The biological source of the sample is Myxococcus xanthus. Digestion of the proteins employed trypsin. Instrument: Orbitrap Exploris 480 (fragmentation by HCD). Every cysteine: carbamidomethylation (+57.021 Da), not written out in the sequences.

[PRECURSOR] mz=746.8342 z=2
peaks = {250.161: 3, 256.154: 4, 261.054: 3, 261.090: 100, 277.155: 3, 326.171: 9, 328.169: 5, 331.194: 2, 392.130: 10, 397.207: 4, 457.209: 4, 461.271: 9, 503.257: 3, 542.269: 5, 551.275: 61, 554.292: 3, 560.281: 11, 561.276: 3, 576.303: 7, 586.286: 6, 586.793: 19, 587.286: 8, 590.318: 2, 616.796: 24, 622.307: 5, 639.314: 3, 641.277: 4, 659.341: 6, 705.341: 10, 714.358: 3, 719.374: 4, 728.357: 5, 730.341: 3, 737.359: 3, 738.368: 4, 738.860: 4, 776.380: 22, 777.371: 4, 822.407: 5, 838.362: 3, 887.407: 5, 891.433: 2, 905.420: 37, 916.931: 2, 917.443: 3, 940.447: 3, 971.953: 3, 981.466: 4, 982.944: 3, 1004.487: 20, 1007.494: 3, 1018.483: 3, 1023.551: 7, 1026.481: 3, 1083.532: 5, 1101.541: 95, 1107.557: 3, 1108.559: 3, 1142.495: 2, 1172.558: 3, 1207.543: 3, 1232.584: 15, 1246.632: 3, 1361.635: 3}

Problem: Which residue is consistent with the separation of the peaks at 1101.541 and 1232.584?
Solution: The residue matching the gap of 131.043 is methionine (M), residue mass 131.040.

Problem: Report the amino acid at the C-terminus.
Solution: K, that is, lysine.

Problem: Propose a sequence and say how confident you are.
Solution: MEMPVEAEDGGTVK
Assignment confidence: 0.99

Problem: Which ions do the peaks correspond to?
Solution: {"461.27": "y5", "576.30": "y6 +D", "705.34": "y7 +E", "776.38": "y8 +A", "905.42": "y9 +E", "1004.49": "y10 +V", "1101.54": "y11 +P", "551.28": "y11(2+)", "1232.58": "y12 +M", "616.80": "y12(2+)", "1361.64": "y13 +E", "261.09": "b2 +ME", "392.13": "b3 +M", "887.41": "y9-H2O", "1083.53": "y11-H2O", "542.27": "y11-H2O(2+)", "326.17": "PVE internal", "328.17": "MPV internal", "397.21": "PVEA internal", "457.21": "EMPV internal", "641.28": "PVEAED internal"}

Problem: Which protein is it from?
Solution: Acetyl-CoA carboxylase biotin carboxyl carrier protein subunit (BHS09_27985, Q1A7N3), residues 37 to 50.

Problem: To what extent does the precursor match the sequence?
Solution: By calculation the m/z is 746.8365, which means an error of -3.1 ppm.

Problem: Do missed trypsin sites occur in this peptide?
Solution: There are none.

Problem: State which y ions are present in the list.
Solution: y5, y6, y7, y8, y9, y10, y11, y12 and y13.